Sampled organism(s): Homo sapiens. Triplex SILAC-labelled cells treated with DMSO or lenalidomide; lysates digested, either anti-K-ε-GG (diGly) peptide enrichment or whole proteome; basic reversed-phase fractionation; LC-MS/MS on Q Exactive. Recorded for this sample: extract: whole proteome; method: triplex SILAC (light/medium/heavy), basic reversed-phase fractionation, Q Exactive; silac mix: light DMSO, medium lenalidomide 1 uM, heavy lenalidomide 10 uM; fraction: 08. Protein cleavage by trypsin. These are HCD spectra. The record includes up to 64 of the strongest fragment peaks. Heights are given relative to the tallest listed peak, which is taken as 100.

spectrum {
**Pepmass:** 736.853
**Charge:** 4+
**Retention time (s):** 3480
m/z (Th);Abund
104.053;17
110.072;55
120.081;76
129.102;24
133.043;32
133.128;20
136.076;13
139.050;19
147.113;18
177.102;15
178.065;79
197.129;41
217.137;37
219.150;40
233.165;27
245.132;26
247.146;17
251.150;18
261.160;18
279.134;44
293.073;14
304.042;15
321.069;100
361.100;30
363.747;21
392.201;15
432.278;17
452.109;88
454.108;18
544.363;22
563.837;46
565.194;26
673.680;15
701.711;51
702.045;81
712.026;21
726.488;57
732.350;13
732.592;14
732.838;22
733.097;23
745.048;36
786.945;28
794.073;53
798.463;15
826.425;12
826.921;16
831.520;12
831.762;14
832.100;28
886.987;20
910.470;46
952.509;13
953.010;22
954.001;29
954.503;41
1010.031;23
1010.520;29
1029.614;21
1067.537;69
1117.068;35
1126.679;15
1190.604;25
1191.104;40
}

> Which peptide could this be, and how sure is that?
{"C(cam)C(cam)MLFVDDMAEPRETPEHPLKQIK": 0.99}

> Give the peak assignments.
| m/z | ion |
|---|---|
| 147.113 | y1 |
| 726.488 | y6 |
| 363.747 | y6^2+ |
| 432.278 | y7^2+ |
| 786.945 | y13^2+ |
| 886.987 | y15^2+ |
| 952.509 | y16^2+ |
| 673.680 | y17^3+ |
| 1067.537 | y18^2+ |
| 712.026 | y18^3+ |
| 1117.068 | y19^2+ |
| 745.048 | y19^3+ |
| 1190.604 | y20^2+ |
| 794.073 | y20^3+ |
| 831.762 | y21^3+ |
| 321.069 | b2 |
| 452.109 | b3 |
| 565.194 | b4 |
| 129.102 | y1-H2O |
| 133.043 | a1 |
| 293.073 | a2 |
| 732.350 | p-H2O^4+ |
| 732.592 | p-NH3^4+ |
| 217.137 | int ML-CO |
| 219.150 | int FV-CO |
| 233.165 | int LF-CO |
| 245.132 | int ML |
| 247.146 | int FV |
| 261.160 | int LF |
| 392.201 | int MLF |
| 104.053 | immonium M |
| 110.072 | immonium H |
| 120.081 | immonium F |
| 732.838 | p-NH3^4+ isotope |
| 832.100 | y21^3+ isotope |
| 953.010 | y16^2+ isotope |
| 1191.104 | y20^2+ isotope |